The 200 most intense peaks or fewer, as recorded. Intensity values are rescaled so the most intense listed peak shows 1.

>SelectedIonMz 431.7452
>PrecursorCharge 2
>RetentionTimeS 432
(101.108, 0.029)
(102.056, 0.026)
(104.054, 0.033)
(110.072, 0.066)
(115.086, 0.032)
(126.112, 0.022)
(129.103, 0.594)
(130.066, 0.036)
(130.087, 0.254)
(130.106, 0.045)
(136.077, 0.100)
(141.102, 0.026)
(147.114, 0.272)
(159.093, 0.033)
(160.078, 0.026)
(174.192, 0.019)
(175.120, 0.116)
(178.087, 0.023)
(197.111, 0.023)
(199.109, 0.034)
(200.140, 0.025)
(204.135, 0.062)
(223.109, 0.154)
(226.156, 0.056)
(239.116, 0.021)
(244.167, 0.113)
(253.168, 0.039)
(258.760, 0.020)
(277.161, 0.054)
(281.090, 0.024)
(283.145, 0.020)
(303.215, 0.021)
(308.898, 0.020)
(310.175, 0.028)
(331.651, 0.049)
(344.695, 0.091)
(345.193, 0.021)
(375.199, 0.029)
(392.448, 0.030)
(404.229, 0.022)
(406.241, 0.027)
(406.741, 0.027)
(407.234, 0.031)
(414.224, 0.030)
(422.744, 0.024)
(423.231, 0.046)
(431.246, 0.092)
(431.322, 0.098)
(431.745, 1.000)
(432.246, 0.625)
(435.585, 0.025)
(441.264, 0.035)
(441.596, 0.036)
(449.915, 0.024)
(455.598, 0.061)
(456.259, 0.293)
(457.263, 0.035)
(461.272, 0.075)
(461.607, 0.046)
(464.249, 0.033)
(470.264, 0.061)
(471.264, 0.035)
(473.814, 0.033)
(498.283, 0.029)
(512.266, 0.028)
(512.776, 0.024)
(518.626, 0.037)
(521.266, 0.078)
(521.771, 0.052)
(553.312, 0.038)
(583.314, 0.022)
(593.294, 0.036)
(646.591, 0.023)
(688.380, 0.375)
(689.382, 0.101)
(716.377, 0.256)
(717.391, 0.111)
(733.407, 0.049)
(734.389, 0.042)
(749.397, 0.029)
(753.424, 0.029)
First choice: IREGPYK
Confidence in the match: high, 99%
Other possibilities: none
Mods: none
Error: +5.8 ppm
Cleavages seen: 6 of 6
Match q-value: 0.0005
Protein match: UDP-N-acetylglucosamine 1-carboxyvinyltransferase (murA, A0A8S0VVK7)
Protein's organism: Acididesulfobacillus acetoxydans
Observed mass: 861.476 Da
Specificity: one end was not made by the enzyme
Order taken from the database: none
Annotated peaks:
101.108 → Imm-K
102.056 → Imm-E
129.103 → y1-H2O
130.087 → y1-NH3
130.106 → y1-H2O iso1
136.077 → Imm-Y
147.114 → y1
253.168 → b2-NH3
277.161 → b5^2
310.175 → y2
375.199 → y6^2
407.234 → y3
422.744 → p-H2O^2
423.231 → p-NH3^2
431.745 → p^2
432.246 → p^2 iso1
456.259 → b4
457.263 → b4 iso1
464.249 → y4
553.312 → b5
593.294 → y5
688.380 → a6
689.382 → a6 iso1
716.377 → b6
749.397 → y6

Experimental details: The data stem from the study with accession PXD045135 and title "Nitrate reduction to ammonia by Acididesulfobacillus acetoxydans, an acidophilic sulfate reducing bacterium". Source organism: Acididesulfobacillus acetoxydans. Sample details: strain: DSM 29876; material: cells; medium: anoxic basal medium with glycerol and yeast extract; time: mid-exponential phase; treatment: sulfate as electron acceptor (20 mM sulfate). The protein sample was treated with trypsin for digestion. Instrument = Orbitrap Exploris 480; fragmentation = HCD.